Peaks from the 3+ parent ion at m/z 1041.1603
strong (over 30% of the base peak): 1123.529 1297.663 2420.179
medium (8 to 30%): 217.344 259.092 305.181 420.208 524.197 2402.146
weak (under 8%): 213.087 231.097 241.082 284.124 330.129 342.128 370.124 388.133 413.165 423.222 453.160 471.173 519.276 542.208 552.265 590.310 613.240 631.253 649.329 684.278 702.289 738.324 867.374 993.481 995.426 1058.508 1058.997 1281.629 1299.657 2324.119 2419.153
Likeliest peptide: EEETAAAPPVEEGEEQKPPAAEELAVDTGK
P(correct): 90%
Elemental formula: C132H209N33O54
Precursor mass error: -1.0 ppm
Bonds covered: 10 of 29
Source protein: Nuclear receptor corepressor 2 (NCOR2, Q9Y618)
Residues: 828-857
Precursor neutral mass: 3120.459 Da
Residues whose order the peaks leave open: T4-A5, P8-K17, P18-L24, T28-K30
Explained peaks:
231.10 → a2
241.08 → b2-H2O
259.09 → b2
305.18 → y3
330.13 → int AEE
370.12 → b3-H2O
388.13 → b3
420.21 → y4
423.22 → int PPVE
471.17 → b4-H2O
519.28 → y5
542.21 → b5-H2O
552.27 → int PPVEE
590.31 → y6
613.24 → b6-H2O
631.25 → b6
649.33 → y13^2+
684.28 → b7-H2O
702.29 → b7
1281.63 → y25^2+
1297.66 → y13
2402.15 → y23-H2O
2420.18 → y23

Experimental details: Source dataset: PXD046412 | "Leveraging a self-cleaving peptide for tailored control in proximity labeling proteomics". Organism(s): Homo sapiens. The study tests a T2A self-cleaving peptide and a non-cleavable mutant as matched controls for TurboID proximity labeling, so that the protein of interest is present in both experimental and control setups. It is applied to find interactors of the glucocorticoid receptor and the SARS-CoV-2 nucleocapsid and NSP7 proteins in doxycycline-inducible human cells. Experimental condition: material: cells; extract: streptavidin pull-down of biotinylated proteins. Peptides were generated by digestion with trypsin. Acquired on Q Exactive HF. Note that fragments of known charge are reported as if singly charged.